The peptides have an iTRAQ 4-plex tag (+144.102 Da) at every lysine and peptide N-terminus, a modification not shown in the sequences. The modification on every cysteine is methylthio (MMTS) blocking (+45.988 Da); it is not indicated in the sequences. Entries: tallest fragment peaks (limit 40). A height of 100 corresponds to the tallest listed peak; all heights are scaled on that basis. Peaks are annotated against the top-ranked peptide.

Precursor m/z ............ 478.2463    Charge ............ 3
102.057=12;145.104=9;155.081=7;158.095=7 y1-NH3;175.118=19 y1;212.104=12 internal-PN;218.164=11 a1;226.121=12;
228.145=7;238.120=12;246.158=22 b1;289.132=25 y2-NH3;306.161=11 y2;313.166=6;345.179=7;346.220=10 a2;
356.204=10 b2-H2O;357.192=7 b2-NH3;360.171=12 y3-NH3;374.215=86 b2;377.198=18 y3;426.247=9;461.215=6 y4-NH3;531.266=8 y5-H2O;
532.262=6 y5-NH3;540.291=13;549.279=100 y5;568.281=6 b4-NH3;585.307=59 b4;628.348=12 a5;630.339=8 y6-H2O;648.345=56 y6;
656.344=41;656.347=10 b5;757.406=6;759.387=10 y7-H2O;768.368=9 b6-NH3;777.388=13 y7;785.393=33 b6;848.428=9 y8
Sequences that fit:
- TQPNAEVATAMR (confidence 99%)
PTMs: only the fixed ones | Matched intensity: 81% | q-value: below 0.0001 | Protein match: Phosphate-binding protein PstS (pstS, A0A2W1JZK2) | Position in protein: 309-320

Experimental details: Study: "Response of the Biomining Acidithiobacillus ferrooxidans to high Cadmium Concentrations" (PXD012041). Sample origin: Acidithiobacillus ferrooxidans ATCC 53993. Sample details: strain: ATCC 53993; material: cells; itraq mix: control (114), adapted to 100 mM CdSO4 (115), 60 min shock in 75 mM CdSO4 (116). The protease used was trypsin. Spectrometer: TripleTOF 5600.